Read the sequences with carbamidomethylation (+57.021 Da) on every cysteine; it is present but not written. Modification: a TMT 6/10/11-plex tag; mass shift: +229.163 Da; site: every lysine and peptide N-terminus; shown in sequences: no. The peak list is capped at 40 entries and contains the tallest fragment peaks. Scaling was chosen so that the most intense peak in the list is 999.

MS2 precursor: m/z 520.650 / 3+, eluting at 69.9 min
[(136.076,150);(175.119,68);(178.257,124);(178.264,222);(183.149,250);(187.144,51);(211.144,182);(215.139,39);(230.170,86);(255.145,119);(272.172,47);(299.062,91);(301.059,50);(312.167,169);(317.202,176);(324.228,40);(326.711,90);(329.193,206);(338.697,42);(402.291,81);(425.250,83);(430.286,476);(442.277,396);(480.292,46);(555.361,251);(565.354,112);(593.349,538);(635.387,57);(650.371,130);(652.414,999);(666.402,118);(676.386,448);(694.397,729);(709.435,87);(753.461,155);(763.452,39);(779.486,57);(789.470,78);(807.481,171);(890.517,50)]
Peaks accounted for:
175.119  y1
272.172  y2
329.193  y3
442.277  y4
555.361  y5
652.414  y6
326.711  y6^2+
753.461  y7
317.202  b1
430.286  b2
593.349  b3
694.397  b4
807.481  b5
255.145  y2-NH3
312.167  y3-NH3
425.250  y4-NH3
635.387  y6-NH3
676.386  b4-H2O
789.470  b5-H2O
890.517  b6-H2O
402.291  a2
565.354  a3
666.402  a4
779.486  a5
183.149  internal PL-CO
187.144  internal TL-CO
211.144  internal PL
215.139  internal TL
324.228  internal PLL
136.076  Y immonium
230.170  tag ion
First choice: SLYTLTPLLGPR [very strong]
Calculated monoisotopic mass: 1558.9286 Da
Neutral mass: 1558.928 Da
Order taken from the database: none

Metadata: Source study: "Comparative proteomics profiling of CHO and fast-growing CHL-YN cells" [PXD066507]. The specimen is from Cricetulus griseus. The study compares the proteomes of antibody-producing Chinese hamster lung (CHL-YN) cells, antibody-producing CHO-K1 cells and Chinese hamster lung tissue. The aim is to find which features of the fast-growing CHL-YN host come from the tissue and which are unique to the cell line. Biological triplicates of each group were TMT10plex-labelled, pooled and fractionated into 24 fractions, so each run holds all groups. Sample conditions: tmt channels: CHO-K1-IgG cells, CHL-YN-IgG cells, lung tissue (triplicates); fraction: 23. The digest was prepared with trypsin. Instrument: Orbitrap Fusion Lumos; fragmentation: HCD.